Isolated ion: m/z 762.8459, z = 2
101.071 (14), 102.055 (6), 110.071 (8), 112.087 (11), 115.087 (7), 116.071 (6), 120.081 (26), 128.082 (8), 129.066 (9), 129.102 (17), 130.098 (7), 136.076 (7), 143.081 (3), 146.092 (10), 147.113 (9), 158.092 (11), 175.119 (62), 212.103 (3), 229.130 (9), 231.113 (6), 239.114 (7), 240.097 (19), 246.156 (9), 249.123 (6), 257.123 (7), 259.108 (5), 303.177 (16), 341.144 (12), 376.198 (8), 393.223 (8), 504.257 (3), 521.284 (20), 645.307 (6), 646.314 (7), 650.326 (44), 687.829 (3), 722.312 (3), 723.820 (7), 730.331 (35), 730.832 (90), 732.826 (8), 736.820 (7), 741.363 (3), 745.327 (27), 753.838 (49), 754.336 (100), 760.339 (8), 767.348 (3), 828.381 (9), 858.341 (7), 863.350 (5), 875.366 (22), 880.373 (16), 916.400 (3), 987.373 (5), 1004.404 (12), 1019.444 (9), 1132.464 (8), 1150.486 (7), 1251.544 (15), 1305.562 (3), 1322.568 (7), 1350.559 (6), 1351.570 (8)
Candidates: {"QQTMRDDEQFAR": 0.99}
Mods: none
Molecular formula: C61H97N21O23S
Calculated monoisotopic mass: 1523.6787 Da
Share of listed intensity explained: 63%
Order taken from the database: T3-R5
Fragment matches:
  754.336 precursor-NH3++
  175.119 y1
  753.838 precursor-H2O++
  650.326 y5
  120.081 immonium F
  875.366 b7
  521.284 y4
  240.097 b2-NH3
  880.373 y7
  1251.544 y10-NH3
  101.071 a1
  1004.404 b8
  341.144 b3-NH3
  158.092 y1-NH3
  112.087 immonium R-NH3
  1019.444 y8-NH3
  246.156 y2
  229.130 a2
  376.198 y3-NH3
  1132.464 b9
  760.339 b6
  393.223 y3
  1351.570 b11 isotope
  1322.568 a11
  257.123 b2
  239.114 b2-H2O
  1150.486 y9-NH3
  858.341 b7-NH3
  1350.559 b11
  645.307 b5
  102.055 immonium E
  863.350 y7-NH3
  987.373 b8-NH3
  504.257 y4-NH3

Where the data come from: Organism of origin: Drosophila melanogaster. Peptides were produced with trypsin as the protease. MS2 spectra: HCD, acquired on Q Exactive.